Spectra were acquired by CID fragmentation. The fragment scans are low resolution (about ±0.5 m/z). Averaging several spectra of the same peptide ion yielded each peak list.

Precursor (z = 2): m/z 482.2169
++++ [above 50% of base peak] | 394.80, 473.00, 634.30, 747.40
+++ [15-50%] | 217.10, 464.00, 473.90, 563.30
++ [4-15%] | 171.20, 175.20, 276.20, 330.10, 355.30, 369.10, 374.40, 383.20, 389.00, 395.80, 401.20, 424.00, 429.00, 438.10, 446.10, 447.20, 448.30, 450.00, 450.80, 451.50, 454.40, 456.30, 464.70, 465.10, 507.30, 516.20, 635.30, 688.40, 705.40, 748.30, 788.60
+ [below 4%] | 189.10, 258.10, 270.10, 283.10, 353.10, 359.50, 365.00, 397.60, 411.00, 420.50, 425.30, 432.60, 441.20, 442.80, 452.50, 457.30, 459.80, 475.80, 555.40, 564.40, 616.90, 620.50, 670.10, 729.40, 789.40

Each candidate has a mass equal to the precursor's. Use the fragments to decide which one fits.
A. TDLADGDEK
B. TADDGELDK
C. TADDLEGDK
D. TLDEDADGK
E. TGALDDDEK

Answer A: TDLADGDEK.

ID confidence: 0.99
Peak annotations:
ion	m/z
y2	276.20
y4	448.30
y5	563.30
y6	634.30
y7	747.40
b2	217.10
b3	330.10
b4	401.20
b5	516.20
b7	688.40
y7-H2O	729.40
b4-H2O	383.20
a2	189.10
precursor-H2O 2+	473.00
y5 isotope	564.40
y6 isotope	635.30
y7 isotope	748.30